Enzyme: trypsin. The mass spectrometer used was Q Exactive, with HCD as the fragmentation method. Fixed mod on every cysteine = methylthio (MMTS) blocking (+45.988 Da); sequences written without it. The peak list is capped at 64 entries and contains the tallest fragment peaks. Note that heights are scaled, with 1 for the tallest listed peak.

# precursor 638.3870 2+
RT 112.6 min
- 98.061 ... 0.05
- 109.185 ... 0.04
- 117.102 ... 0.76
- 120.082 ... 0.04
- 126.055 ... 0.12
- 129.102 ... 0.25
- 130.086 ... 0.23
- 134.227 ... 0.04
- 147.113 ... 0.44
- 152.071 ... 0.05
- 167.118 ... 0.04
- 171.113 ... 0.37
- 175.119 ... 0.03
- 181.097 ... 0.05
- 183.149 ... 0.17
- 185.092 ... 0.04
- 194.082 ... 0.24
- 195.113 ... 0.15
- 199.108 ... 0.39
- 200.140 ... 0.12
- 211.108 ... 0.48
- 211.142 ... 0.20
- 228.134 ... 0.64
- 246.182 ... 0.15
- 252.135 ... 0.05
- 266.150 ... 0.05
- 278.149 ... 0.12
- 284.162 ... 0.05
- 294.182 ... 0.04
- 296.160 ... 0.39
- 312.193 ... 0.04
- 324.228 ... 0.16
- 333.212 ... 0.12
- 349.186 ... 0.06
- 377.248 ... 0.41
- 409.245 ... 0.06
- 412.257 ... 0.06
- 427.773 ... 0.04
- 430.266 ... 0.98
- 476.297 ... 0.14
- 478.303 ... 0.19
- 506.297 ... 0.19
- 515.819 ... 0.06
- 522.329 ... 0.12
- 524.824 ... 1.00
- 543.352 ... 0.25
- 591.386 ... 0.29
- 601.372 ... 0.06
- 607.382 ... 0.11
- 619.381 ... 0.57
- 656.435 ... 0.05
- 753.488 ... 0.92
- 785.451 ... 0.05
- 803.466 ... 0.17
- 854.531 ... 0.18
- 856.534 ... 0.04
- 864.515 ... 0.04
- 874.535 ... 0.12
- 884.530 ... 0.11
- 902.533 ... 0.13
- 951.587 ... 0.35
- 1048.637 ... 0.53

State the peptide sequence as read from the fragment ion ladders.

The precursor m/z of 638.3870 at charge 2+ translates to a neutral mass of 1274.759 Da.

y-ion ladder, read starting at the C-terminus, from H2O plus a proton (19.018):
y1 147.113: +128.095 = K
y2 246.182: +99.069 = V
y3 333.212: +87.030 = S
y4 430.266: +97.054 = P
y5 543.352: +113.086 = L/I
y6 656.435: +113.083 = L/I
y7 753.488: +97.053 = P
y8 854.531: +101.043 = T
y9 951.587: +97.056 = P
y10 1048.637: +97.050 = P
MH+ minus the last y ion: 227.13 = tentatively A + R, or L/I + N, or Q + V, order unknown

Combined: [227.13]PPTPLLPSVK. These steps give only the mass of each gap. Read L as L or I.

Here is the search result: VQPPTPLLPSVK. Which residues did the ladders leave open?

227.13: VQ, 227.127 by calculation
Whole peptide: calculated 1274.760 Da, measured 1274.759.

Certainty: confident, 99%
Fragment assignments:
129.10 y1-H2O
130.09 y1-NH3
147.11 y1
167.12 internal-PP-CO
171.11 internal-PT-CO
181.10 internal-PT-H2O
183.15 internal-PL-CO
185.09 internal-PS
195.11 internal-PP
199.11 internal-PT
200.14 a2
211.11 b2-NH3
211.14 internal-PL
228.13 b2
246.18 y2
266.15 internal-PSV-H2O
278.15 internal-PPT-H2O
284.16 internal-PSV
294.18 internal-TPL-H2O
296.16 internal-PPT
312.19 internal-TPL
324.23 internal-PLL
333.21 y3
377.25 y7²⁺
409.25 internal-PTPL
412.26 y4-H2O
427.77 y8²⁺
430.27 y4
476.30 y9²⁺
506.30 internal-PPTPL
515.82 y10-H2O²⁺
522.33 internal-PTPLL
524.82 y10²⁺
543.35 y5
607.38 internal-PLLPSV
619.38 internal-PPTPLL
656.44 y6
753.49 y7
854.53 y8
951.59 y9
1048.64 y10